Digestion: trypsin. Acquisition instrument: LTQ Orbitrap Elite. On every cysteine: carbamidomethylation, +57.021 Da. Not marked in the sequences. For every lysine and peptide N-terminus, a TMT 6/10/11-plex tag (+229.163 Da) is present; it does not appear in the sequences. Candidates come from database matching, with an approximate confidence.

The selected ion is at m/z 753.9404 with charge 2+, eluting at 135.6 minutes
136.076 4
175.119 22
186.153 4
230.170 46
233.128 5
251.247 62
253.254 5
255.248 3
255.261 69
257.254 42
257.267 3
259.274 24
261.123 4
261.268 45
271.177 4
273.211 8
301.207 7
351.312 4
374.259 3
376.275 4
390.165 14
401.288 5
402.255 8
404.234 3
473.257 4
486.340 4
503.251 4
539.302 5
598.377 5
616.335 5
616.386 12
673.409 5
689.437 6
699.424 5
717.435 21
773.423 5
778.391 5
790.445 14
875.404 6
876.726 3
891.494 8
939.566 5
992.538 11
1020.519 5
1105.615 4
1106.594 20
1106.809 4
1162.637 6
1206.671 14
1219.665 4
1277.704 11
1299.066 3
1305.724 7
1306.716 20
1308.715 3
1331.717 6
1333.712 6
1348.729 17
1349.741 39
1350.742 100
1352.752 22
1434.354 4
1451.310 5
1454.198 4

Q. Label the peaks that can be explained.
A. y1 +R (175.119), y3 +II (401.288), y6 +PYE (790.445), y7 +T (891.494), y8 +T (992.538), y9 +L (1105.615), y10 +T (1206.671), b1 +A (301.207), b2 +T (402.255), b4 +LT (616.386), b5 +T (717.435), b8 +PYE (1106.594), b9 +I (1219.665), y2-NH3 (271.177), y6-NH3 (773.423), b4-H2O (598.377), b5-H2O (699.424), a1 (273.211), a2 (374.259), a5 (689.437), PYE internal (390.165), PYEI internal (503.251), PYEII internal (616.335), Imm-Y (136.076), tag ion (230.170)

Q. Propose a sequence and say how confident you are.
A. ATLTTPYEIIR, high
Looks chimeric with: SSYPNLELVVR/2 at m/z 753.43, with b2 (404.234), y4 (486.340), b5 (778.391), y8 (939.566), b7 (1020.519)